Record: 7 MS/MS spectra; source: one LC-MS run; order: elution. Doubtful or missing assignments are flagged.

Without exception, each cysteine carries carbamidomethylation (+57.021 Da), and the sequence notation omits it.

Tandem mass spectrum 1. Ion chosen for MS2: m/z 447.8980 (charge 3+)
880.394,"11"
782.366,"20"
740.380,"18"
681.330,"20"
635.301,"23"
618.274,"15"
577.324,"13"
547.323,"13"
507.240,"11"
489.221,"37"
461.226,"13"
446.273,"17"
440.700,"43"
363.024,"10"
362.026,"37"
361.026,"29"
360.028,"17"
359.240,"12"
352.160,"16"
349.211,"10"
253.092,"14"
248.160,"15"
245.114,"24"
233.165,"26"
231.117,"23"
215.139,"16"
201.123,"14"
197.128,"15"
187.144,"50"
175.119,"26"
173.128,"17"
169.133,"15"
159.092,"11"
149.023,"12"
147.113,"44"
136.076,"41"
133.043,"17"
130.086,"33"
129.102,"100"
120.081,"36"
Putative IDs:
- HDVHLYDITTK: confident, 99%
PTMs: none | Elemental formula: C60H92N16O19 | Monoisotopic mass: 1340.6725 Da | Explained intensity: 46%
Fragment ions: 129.102 = y1-H2O | 130.086 = y1-NH3 | 136.076 = immonium Y | 147.113 = y1 | 245.114 = b4++ | 248.160 = y2 | 253.092 = b2 | 349.211 = y3 | 352.160 = b3 | 440.700 = b7++ | 461.226 = a4 | 489.221 = b4 | 577.324 = y5 | 740.380 = y6 | 880.394 = b7

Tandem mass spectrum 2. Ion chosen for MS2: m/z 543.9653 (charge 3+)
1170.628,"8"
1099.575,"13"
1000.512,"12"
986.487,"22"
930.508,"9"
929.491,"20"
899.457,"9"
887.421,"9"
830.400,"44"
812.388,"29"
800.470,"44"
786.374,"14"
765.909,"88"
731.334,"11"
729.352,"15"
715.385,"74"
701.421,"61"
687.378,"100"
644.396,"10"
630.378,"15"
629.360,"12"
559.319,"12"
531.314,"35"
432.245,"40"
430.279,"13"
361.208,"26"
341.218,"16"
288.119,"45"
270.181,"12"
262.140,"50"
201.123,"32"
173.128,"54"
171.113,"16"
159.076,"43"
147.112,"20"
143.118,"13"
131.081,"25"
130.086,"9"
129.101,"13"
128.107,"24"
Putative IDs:
- VTGDREATVGLVAVDK: leaning, 75%
Fragment ions: 129.101 = y1-H2O | 130.086 = y1-NH3 | 131.081 = int(TG-CO) | 143.118 = int(GL-CO) | 147.112 = y1 | 159.076 = int(TG) | 171.113 = int(GL) | 173.128 = a2 | 201.123 = b2 | 262.140 = y2 | 270.181 = int(VGL) | 341.218 = int(GLVA) | 361.208 = y3 | 432.245 = y4 | 531.314 = y5 | 629.360 = y12++ | 644.396 = y6 | 701.421 = y7 | 715.385 = y14++ | 729.352 = b7 | 765.909 = y15++ | 812.388 = b8-H2O | 830.400 = b8 | 986.487 = b10 | 1099.575 = b11

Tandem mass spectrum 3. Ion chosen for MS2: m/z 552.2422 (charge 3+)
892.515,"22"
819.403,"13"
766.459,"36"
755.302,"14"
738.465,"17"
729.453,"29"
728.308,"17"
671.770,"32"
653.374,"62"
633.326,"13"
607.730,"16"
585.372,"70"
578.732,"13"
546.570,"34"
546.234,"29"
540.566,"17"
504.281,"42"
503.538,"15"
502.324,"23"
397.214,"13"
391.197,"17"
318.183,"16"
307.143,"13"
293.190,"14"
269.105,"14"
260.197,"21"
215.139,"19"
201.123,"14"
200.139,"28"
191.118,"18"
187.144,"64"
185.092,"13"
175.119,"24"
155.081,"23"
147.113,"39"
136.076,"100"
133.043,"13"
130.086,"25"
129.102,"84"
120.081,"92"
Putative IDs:
- QAIADYVAEYSVCK with a calcium ion in place of two protons (+37.947 Da); the site is not settled: doubtful, 35%
Fragment ions: 129.102 = y1-H2O | 130.086 = y1-NH3 | 133.043 = immonium C(cam) | 136.076 = immonium Y | 147.113 = y1 | 307.143 = y2 | 546.234 = precursor-H2O+++ | 546.570 = precursor-NH3+++ | 578.732 = y9++ | 671.770 = y11++ | 728.308 = y12++ | 755.302 = y13-NH3++

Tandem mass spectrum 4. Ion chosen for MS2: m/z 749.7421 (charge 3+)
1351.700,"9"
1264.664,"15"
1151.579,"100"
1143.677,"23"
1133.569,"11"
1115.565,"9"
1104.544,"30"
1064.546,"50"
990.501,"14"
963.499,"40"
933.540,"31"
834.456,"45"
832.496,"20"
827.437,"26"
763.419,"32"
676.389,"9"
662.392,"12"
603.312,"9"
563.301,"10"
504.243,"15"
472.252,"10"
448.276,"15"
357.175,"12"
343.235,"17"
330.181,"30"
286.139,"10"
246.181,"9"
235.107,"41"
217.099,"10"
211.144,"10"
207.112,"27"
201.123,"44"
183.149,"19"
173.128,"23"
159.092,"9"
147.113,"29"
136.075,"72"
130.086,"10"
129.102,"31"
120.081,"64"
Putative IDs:
- VRTN[+0.9840]IGNAYNPLTGIFTAPVK: fairly confident, 85%
- VRTNIGN[+0.9840]AYNPLTGIFTAPVK: doubtful, 5%
The fragments leave the site open.
PTMs: deamidation on N4 | Elemental formula: C102H163N27O30 | Monoisotopic mass: 2246.2059 Da | Explained intensity: 41%
Fragment ions for the first candidate: 120.081 = b2-NH3++ | 129.102 = y1-H2O | 130.086 = y1-NH3 | 136.075 = immonium Y | 147.113 = y1 | 246.181 = y2 | 286.139 = int(N[+0.9840]IG) | 343.235 = y3 | 472.252 = b4 | 662.392 = y6 | 827.437 = b8 | 832.496 = y8 | 933.540 = y9 | 990.501 = b9 | 1104.544 = b10 | 1143.677 = y11

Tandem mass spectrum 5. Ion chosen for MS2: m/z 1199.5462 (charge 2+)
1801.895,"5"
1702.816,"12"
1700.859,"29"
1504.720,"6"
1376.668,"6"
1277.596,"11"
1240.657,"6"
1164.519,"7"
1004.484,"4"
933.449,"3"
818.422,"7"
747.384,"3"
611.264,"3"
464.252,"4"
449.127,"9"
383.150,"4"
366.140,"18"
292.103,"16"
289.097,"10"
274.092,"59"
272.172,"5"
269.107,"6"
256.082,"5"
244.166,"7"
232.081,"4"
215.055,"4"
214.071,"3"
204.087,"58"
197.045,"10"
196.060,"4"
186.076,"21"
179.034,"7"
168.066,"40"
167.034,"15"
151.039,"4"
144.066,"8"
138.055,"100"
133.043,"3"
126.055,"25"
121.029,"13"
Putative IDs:
- CQCFTPVQVLCADAGMSSLPR at M+1: confident, 99%
PTMs: only the fixed ones | Elemental formula: C99H161N29O32S4 | Monoisotopic mass: 2396.0745 Da | Explained intensity: 19%
Fragment ions: 133.043 = a1 | 272.172 = y2 | 289.097 = b2 | 449.127 = b3 | 747.384 = y7 | 818.422 = y8 | 933.449 = y9 | 1004.484 = y10 | 1164.519 = y11 | 1277.596 = y12 | 1376.668 = y13 | 1504.720 = y14 | 1700.859 = y16 | 1801.895 = y17

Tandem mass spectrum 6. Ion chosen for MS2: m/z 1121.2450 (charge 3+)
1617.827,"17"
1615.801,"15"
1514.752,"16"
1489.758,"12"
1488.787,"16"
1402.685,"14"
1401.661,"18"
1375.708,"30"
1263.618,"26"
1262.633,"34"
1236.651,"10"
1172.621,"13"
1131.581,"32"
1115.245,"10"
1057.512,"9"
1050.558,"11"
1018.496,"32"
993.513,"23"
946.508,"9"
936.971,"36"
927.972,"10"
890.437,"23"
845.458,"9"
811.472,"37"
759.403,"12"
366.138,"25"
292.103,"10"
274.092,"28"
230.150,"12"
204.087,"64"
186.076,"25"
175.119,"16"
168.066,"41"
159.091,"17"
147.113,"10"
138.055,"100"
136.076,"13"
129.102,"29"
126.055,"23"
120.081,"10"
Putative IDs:
- ISQLNREESNTELTKEILMLQMEVENLR at M+1: fairly confident, 90%
PTMs: none | Elemental formula: C141H242N40O50S2 | Monoisotopic mass: 3359.7065 Da | Explained intensity: 39%
Fragment ions: 175.119 = y1 | 759.403 = y6 | 890.437 = y7 | 927.972 = b16-H2O++ | 936.971 = b16++ | 993.513 = b17++ | 1018.496 = y8 | 1057.512 = b9 | 1115.245 = precursor-NH3+++ | 1131.581 = y9 | 1262.633 = y10 | 1375.708 = y11 | 1401.661 = b12 | 1488.787 = y12 | 1514.752 = b13 | 1615.801 = b14 | 1617.827 = y13

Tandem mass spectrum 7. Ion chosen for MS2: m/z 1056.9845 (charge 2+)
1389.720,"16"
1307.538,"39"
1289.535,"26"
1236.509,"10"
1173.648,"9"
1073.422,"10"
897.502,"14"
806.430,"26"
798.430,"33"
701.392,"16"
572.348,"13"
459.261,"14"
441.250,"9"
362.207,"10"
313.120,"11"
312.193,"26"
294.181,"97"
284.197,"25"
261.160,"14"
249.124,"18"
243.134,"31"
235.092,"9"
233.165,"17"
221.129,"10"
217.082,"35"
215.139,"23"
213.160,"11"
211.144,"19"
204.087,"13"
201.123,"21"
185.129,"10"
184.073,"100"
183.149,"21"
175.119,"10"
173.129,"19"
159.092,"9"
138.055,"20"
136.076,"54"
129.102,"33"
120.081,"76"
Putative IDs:
- SILGN[+0.9840]DNQDDYAPLTFLES: doubtful, 35%
- SILGNDN[+0.9840]QDDYAPLTFLES: doubtful, 30%
- SILGNDNQ[+0.9840]DDYAPLTFLES: doubtful, 20%
The fragments leave the site open.
Fragment ions for the first candidate: 120.081 = immonium F | 136.076 = immonium Y | 173.129 = a2 | 201.123 = b2 | 217.082 = y2-H2O | 235.092 = y2 | 284.197 = int(ILG) | 294.181 = int(PLT-H2O) | 312.193 = int(PLT) | 362.207 = int(LTF) | 459.261 = int(PLTF) | 572.348 = int(PLTFL) | 806.430 = y7 | 1236.509 = b11 | 1289.535 = b12-H2O | 1307.538 = b12

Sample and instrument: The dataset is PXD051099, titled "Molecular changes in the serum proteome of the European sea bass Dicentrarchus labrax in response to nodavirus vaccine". Sampled organism(s): Dicentrarchus labrax. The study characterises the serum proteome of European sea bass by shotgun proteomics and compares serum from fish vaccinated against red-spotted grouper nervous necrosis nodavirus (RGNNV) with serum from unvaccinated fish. Recorded for this sample: material: blood serum. Protease: trypsin. Note that the instrument was Orbitrap Exploris 480.